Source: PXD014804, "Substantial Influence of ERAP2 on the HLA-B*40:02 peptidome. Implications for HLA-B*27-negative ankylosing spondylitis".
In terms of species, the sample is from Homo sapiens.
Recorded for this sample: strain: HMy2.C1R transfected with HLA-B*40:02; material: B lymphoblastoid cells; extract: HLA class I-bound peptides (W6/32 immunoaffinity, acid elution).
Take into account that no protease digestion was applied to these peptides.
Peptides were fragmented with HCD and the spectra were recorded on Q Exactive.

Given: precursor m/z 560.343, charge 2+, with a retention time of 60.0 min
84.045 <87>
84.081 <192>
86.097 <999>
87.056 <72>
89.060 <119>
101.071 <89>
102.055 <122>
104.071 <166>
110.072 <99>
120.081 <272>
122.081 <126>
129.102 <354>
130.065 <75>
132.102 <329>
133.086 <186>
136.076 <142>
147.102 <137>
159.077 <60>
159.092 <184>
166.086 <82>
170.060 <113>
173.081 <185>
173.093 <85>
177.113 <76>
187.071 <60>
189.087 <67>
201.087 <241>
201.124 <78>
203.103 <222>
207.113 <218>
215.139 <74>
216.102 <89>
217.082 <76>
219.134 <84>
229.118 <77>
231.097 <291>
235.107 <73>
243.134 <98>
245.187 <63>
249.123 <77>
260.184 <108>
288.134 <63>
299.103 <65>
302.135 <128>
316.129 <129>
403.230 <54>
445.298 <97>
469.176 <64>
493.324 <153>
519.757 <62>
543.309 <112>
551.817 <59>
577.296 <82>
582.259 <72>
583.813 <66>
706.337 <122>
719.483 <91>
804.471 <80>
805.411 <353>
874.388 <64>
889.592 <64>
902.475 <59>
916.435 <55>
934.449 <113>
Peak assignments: 86.097 = immonium L/I; 132.102 = y1; 231.097 = b2; 120.081 = immonium F; 203.103 = a2; 84.081 = immonium K-NH3; 302.135 = b3; 102.055 = immonium E; 445.298 = y8^2; 719.483 = y6; 84.045 = immonium E-H2O; 804.471 = b7; 889.592 = y8; 245.187 = y2
Sequences that fit: {"TEAVFKKALL": "99%"}
Formula: C53H90N12O14 | Calculated monoisotopic mass: 1118.6699 Da | Explained intensity: 35% | Observed mass: 1118.671 Da